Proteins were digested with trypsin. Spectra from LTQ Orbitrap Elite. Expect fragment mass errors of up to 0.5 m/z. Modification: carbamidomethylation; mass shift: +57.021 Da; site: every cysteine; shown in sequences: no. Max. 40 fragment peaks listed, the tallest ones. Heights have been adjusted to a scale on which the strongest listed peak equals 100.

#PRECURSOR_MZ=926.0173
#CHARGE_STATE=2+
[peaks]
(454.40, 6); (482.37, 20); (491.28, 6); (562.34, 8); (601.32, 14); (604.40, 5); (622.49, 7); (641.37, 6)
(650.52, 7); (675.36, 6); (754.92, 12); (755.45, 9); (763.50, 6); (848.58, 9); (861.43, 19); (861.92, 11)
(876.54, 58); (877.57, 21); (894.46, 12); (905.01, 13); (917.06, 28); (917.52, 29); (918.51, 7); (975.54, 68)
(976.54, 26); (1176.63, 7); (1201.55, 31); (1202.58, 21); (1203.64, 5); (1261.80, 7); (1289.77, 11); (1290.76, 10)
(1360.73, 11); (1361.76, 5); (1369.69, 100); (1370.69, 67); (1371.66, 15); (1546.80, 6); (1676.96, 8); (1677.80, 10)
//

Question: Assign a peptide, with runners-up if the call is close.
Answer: VILRPAPEGSGVIAGGAMR - secure

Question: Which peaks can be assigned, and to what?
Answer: 491.28 is y5, 675.36 is y7, 975.54 is y11, 1201.55 is y13, 601.32 is y13²⁺, 1369.69 is y15, 763.50 is y16²⁺, 482.37 is b4, 650.52 is b6, 876.54 is b8, 1176.63 is b12, 1289.77 is b13, 1360.73 is b14, 1676.96 is b18, 454.40 is a4, 622.49 is a6, 848.58 is a8, 1261.80 is a13, 562.34 is y6 or b5-NH3, 917.06 is precursor-H2O²⁺, 877.57 is b8 13C, 976.54 is y11 13C, 1202.58 is y13 13C, 1290.76 is b13 13C, 1361.76 is b14 13C, 1370.69 is y15 13C, 1677.80 is b18 13C

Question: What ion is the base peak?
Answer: m/z 1369.69 is due to y15, that is, the last 15 residues (PAPEGSGVIAGGAMR), charge 1+.

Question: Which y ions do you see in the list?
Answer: y5, y7, y11, y13, y15 and y16.